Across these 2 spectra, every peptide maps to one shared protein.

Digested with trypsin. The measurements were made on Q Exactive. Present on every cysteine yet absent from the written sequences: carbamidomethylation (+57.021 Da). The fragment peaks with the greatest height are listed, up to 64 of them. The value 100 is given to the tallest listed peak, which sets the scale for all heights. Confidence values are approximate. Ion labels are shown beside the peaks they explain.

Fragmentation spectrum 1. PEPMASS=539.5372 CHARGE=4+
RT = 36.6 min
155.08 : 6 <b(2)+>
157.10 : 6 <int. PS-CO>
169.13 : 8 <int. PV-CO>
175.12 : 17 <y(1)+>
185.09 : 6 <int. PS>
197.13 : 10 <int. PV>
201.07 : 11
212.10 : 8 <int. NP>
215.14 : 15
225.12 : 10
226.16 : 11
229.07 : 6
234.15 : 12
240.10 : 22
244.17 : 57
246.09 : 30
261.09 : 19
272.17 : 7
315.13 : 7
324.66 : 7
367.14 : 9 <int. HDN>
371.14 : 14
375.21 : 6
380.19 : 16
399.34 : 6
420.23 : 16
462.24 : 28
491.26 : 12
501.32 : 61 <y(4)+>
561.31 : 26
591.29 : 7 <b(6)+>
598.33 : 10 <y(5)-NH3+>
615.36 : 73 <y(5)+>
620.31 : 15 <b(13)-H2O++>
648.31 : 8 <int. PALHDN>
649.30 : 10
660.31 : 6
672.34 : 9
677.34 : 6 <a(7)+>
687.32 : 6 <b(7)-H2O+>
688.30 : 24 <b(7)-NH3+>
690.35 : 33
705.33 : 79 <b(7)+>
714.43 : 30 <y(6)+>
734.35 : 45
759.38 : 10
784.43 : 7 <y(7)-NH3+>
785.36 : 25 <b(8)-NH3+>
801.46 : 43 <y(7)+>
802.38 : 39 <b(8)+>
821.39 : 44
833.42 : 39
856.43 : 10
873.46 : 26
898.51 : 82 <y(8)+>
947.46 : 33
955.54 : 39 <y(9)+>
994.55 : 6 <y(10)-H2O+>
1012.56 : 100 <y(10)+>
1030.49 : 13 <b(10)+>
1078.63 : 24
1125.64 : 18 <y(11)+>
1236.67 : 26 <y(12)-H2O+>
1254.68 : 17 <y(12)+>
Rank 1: GPALHDNPVELGGPSVNPTKR
Conf.: very high, 99%
Likely also present: MNVNEAWSK, 2+, precursor 539.75. Ions: y(2)+ 234.15, b(2)+ 246.09, y(3)+ 420.23, y(4)+ 491.26, y(6)+ 734.35, y(7)+ 833.42, y(8)+ 947.46

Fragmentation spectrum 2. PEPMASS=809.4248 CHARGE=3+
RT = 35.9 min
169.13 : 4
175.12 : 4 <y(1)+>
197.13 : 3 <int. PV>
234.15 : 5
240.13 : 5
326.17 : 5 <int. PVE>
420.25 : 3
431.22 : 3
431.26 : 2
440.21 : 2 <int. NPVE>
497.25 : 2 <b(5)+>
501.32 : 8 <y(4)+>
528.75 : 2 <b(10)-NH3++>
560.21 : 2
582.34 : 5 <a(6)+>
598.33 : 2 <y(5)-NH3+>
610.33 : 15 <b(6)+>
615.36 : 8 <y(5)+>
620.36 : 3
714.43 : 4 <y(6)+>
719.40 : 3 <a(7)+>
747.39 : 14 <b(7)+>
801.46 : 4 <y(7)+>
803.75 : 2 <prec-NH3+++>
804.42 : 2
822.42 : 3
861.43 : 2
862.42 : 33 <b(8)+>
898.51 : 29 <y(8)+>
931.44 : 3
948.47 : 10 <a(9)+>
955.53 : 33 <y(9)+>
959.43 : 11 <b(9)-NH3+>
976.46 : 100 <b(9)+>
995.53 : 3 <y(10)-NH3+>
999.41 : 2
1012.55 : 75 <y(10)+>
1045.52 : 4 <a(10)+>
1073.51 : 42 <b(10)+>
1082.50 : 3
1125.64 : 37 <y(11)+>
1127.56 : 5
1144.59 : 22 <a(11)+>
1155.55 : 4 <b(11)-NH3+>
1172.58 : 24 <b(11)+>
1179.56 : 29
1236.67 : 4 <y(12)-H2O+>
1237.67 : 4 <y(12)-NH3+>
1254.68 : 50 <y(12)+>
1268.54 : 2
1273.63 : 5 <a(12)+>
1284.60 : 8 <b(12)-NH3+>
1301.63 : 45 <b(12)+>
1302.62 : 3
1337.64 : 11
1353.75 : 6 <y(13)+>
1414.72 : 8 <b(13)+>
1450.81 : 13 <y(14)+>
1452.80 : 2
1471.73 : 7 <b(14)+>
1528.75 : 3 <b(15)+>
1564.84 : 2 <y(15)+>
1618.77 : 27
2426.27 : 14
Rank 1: DRGPALHDNPVELGGPSVNPTKR
Conf.: high, 95%

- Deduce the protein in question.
  V-type ATP synthase beta chain (atpB, A0A0B7GT84, Treponema phagedenis).

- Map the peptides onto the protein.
  DRGPALHDNPVELGGPSVNPTKR (95-117), GPALHDNPVELGGPSVNPTKR (97-117).

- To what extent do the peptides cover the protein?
  23 of 431 amino acid residues (5%).